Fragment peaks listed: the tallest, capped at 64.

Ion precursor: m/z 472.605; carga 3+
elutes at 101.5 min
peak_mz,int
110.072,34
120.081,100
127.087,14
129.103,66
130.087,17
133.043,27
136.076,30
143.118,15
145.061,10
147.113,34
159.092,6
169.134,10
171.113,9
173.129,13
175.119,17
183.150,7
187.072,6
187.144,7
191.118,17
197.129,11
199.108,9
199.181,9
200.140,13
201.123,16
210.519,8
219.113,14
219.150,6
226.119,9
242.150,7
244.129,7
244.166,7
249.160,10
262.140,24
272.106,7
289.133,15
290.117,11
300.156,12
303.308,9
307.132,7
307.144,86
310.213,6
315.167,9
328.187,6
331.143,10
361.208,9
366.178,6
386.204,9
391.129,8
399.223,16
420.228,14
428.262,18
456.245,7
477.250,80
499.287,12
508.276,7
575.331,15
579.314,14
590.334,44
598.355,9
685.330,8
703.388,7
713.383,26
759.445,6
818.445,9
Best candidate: AKDALVDIIGIC[+57.0215]K
P(correct): 99%
PTMs: carbamidomethylation on C12
Formula: C62H110N16O19S
Theoretical neutral mass: 1414.7854 Da
Bonds covered: 11 of 12
Protein: Replication protein A 70 kDa DNA-binding subunit (Rpa1, Q8VEE4)
Position in protein: 321-333
Species: Mus musculus
Precursor neutral mass: 1414.793 Da
Assignments: y2 = 307.144 | y4 = 477.250 | y1-H2O = 129.103 | y5 = 590.334 | y1 = 147.113 | Imm-C(cam) = 133.043 | b7 = 713.383 | y1-NH3 = 130.087 | DALV internal = 399.223 | y2-H2O = 289.133 | y3 = 420.228 | b2 = 200.140 | DAL internal = 300.156 | b5 = 499.287 | y2-NH3 = 290.117 | GIC[+57.0215] internal = 331.143 | b4 = 386.204 | b6 = 598.355 | b3 = 315.167 | y7 = 818.445 | LVD internal = 328.187

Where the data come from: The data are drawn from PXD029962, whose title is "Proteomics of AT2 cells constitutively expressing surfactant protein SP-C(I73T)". The origin of the sample is Mus musculus. Conditions of this sample: strain: C57BL/6J; material: isolated lung alveolar type 2 cells; genotype: Sftpc I73T knock-in with Emc3 deletion in AT2 cells (I73T/CreERT;Emc3 flox/flox). The proteins underwent trypsin digestion. Run on Q Exactive HF, fragmented with HCD.